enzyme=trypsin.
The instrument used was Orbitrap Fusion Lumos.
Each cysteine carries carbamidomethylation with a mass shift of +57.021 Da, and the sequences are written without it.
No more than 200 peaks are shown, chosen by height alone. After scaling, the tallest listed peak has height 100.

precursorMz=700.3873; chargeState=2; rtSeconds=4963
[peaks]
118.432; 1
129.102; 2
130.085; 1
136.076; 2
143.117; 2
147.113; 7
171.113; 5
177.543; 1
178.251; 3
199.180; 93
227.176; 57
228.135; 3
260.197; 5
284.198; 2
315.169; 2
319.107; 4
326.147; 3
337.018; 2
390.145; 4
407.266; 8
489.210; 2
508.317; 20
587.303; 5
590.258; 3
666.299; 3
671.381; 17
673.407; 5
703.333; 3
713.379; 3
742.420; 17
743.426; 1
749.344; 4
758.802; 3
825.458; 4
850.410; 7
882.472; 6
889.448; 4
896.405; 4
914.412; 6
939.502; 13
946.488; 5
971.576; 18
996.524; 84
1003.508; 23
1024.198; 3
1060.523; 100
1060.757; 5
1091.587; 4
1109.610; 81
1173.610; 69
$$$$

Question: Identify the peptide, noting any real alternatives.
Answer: IIIGGGM[Oxidation]AYTFLK - 0.99

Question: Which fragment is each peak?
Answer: 129.102 is y1-H2O, 130.085 is y1-NH3, 136.076 is Imm-Y, 143.117 is internal IG-CO, 147.113 is y1, 171.113 is internal IG, 199.180 is a2, 227.176 is b2, 228.135 is internal IGG, 260.197 is y2, 284.198 is internal IIG, 319.107 is internal GGGM[Oxidation], 407.266 is y3, 508.317 is y4, 587.303 is y11 2+, 671.381 is y5, 742.420 is y6, 743.426 is y6 13C, 825.458 is y7-CH4SO, 882.472 is y8-CH4SO, 889.448 is y7, 939.502 is y9-CH4SO, 946.488 is y8, 996.524 is y10-CH4SO, 1003.508 is y9, 1060.523 is y10, 1109.610 is y11-CH4SO, 1173.610 is y11

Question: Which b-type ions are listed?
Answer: b2.

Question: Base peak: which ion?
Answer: The peak at m/z 1060.523 comes from y10, that is, the last 10 residues (GGGMAYTFLK), charge 1+.

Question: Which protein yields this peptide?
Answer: Phosphoglycerate kinase (pgk, P68820), residues 220 to 232.